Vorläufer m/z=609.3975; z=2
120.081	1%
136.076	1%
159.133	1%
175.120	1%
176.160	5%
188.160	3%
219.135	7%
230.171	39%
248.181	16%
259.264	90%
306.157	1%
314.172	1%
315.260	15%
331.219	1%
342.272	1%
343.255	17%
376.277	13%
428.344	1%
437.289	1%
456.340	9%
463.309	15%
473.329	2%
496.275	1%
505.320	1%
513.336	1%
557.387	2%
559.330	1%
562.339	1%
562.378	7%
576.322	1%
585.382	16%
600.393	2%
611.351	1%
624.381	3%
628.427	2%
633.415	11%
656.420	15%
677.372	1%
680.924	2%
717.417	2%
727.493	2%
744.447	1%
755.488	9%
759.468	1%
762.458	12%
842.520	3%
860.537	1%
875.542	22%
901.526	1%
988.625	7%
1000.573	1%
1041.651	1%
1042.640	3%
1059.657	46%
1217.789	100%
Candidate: [TMT6plex]-ILEAVSK[TMT6plex] 0.99
Modified residues: a TMT 6/10/11-plex tag on the N-terminus and a TMT 6/10/11-plex tag on K7 | Error: +0.6 ppm | Explained intensity: 60% | Protein: Phosphate acetyltransferase (pta, P39646) | Position in protein: 29-35 | Protein's organism: Bacillus subtilis | Residues whose order the peaks leave open: none
Peak labels:
230.17,intact tag
314.17,int(LEA)
315.26,a1+
343.26,b1+
376.28,y1+
428.34,a2+
456.34,b2+
463.31,y2+
557.39,a3+
562.38,y3+
585.38,b3+
600.39,prec-H2O++
628.43,a4+
633.42,y4+
656.42,b4+
727.49,a5+
744.45,y5-H2O+
755.49,b5+
762.46,y5+
842.52,b6+
875.54,y6+
1217.79,prec+

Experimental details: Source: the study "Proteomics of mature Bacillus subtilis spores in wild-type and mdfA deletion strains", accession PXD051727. Sample from Bacillus subtilis PY79. Sample conditions: strain: PY79; material: mature spores; extract: high pH reversed-phase peptide fraction; fraction: 6. The protease here was trypsin. Instrument = Orbitrap Fusion.